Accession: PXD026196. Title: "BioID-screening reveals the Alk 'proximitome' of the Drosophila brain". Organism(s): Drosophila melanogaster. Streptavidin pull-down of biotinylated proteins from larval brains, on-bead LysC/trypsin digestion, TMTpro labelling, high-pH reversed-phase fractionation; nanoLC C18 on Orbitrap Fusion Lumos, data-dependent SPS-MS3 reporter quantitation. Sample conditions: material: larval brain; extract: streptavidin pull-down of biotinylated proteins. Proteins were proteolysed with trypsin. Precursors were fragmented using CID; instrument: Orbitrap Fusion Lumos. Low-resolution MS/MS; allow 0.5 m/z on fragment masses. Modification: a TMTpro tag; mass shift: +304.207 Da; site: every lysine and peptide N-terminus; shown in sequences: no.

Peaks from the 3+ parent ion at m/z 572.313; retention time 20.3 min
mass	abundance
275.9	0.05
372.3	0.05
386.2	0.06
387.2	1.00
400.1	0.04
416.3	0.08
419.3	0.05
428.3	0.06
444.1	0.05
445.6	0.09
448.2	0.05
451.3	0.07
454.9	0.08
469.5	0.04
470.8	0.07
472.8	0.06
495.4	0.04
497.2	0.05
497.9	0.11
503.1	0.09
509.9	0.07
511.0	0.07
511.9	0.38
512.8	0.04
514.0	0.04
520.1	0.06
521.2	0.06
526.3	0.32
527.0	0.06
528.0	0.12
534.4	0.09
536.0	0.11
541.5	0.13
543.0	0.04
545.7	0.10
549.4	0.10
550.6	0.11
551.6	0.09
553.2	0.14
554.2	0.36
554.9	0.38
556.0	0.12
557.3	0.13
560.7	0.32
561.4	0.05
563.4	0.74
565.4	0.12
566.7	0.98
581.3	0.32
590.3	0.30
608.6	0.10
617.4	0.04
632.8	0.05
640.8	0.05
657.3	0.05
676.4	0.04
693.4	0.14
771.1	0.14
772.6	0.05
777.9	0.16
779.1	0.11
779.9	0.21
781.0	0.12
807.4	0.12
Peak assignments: b4^2 at 386.2, y7^3 at 387.2, b1 at 419.3, y1 at 451.3, y5^2 at 472.8, b6^2 at 511.9, y2 at 565.4, b8^2 at 632.8, b3 at 657.3, y3 at 693.4, y4 at 807.4
Assignment: NHTNHNQNK (high, 99%)
Theoretical neutral mass: 1713.9156 Da
Bonds covered: 8 of 8
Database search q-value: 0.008
Precursor neutral mass: 1713.917 Da
Residues whose order the peaks leave open: none